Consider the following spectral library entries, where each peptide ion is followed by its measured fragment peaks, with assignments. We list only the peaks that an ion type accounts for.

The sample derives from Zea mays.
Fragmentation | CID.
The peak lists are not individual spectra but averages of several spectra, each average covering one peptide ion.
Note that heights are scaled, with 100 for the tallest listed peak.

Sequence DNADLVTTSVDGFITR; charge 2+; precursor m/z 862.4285
230.073 9 b2
276.161 8 y2
301.108 13 b3
389.243 11 y3
399.108 12 b4-NH3
416.134 57 b4
501.222 24 a5
511.207 9 b5-H2O
512.191 21 b5-NH3
529.217 78 b5
593.333 23 y5
600.290 14 a6
610.274 9 b6-H2O
611.258 31 b6-NH3
628.284 60 b6
708.358 37 y6
711.317 11 b7-H2O
712.306 11 b7-NH3
729.331 25 b7
807.423 34 y7
812.370 15 b8-H2O
830.378 9 b8
853.409 12 precursor-H2O++
853.908 16 precursor-NH3++
894.455 54 y8
995.502 50 y9
1096.548 100 y10
1195.616 41 y11
Certainty: secure, 99%

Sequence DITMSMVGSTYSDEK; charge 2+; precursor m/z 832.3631
201.119 10 a2
312.150 15 b3-H2O
330.159 23 b3
391.172 5 y3
443.187 10 b4-H2O
461.197 10 b4
478.206 10 y4
530.220 28 b5-H2O
548.228 24 b5
550.227 7 y10-NH3++
602.260 5 y11++
641.266 12 y5
661.258 20 b6-H2O
679.270 13 b6
709.288 8 y13-H2O++
718.296 13 y13++
742.316 15 y6
750.342 5 a7
760.328 6 b7-H2O
778.335 18 b7
823.349 13 precursor-H2O++
829.345 25 y7
835.356 8 b8
868.357 5 y8-H2O
886.365 100 y8
985.433 55 y9
1116.472 23 y10
1203.505 32 y11
1334.543 9 y12
Certainty: secure, 99%

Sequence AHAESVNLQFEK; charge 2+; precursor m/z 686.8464
209.098 30 b2
280.134 15 b3
409.173 12 b4
423.219 43 y3
534.248 12 y4-NH3
551.276 43 y4
567.282 15 a6
577.275 23 b6-H2O
595.284 23 b6
651.317 51 y11++
651.818 56 y11++ isotope
677.828 43 precursor-H2O++
678.312 62 precursor-NH3++
709.318 35 b7
778.401 27 y6
822.401 24 b8
877.456 15 y7
933.423 15 b9-NH3
950.453 18 b9
951.462 21 b9 isotope
964.497 49 y8
1093.548 24 y9
1094.535 13 y9 isotope
1164.575 100 y10
Certainty: secure, 99%

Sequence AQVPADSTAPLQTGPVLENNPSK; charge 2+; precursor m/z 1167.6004
331.192 23 y3
445.232 10 y4
582.279 16 b6
669.308 12 b7
688.315 19 y6
770.362 27 b8
801.397 21 y7
823.388 18 b9-H2O
841.396 66 b9
997.525 16 y9
1018.505 100 y20++
1054.541 10 y10
1068.037 30 y21++
1155.588 12 y11
1159.078 25 precursor-NH3++
1179.595 11 b12
1280.637 17 b13
1493.781 9 y14
Certainty: secure, 99%

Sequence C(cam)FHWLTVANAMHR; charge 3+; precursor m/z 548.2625
257.118 10 internal ANA
295.147 14 y2-NH3
312.173 15 y2
414.176 11 b6-H2O++
443.207 16 y3
445.157 51 b3
494.912 12 y12+++
514.245 34 y4
603.233 18 a4
628.288 100 y5
631.243 48 b4
682.304 28 y6-NH3
699.326 60 y6
716.312 11 a5
744.322 27 b5
798.390 28 y7
827.353 43 b6-H2O
845.372 52 b6
882.414 9 y8-NH3
899.441 25 y8
926.424 12 b7-H2O
944.417 11 b7
Certainty: secure, 99%

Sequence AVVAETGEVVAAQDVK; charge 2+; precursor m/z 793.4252
270.180 31 b3
300.149 19 internal VAE
341.214 31 b4
361.202 24 y3
470.253 30 b5
472.230 35 y4-NH3
489.267 18 y4
560.292 40 y5
571.298 34 b6
628.328 23 b7
631.329 65 y6
699.359 27 y14-H2O++
699.861 33 y14-NH3++
730.396 75 y7
784.414 29 precursor-H2O++
784.903 53 precursor-NH3++
829.454 45 y8
1015.529 100 y10
1116.574 52 y11
1117.560 21 y11 isotope
1245.599 17 y12
1316.649 18 y13
Certainty: secure, 99%